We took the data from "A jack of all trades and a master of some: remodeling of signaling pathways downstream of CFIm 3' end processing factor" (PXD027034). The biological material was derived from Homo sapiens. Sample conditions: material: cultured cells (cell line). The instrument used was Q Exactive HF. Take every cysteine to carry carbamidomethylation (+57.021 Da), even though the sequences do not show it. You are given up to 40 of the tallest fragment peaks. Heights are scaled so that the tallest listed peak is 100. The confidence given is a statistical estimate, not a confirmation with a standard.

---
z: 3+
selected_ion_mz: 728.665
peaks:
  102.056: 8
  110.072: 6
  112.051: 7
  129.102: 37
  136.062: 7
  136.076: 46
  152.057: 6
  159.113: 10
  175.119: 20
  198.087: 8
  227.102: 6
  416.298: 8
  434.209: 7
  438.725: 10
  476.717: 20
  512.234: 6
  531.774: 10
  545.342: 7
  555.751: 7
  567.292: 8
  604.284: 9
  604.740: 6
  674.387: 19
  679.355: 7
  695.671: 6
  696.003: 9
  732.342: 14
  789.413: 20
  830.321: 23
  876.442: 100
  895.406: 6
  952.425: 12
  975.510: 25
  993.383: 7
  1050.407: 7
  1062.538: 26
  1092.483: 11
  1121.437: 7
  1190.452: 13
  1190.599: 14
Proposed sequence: unassigned
Measured neutral mass: 2182.973 Da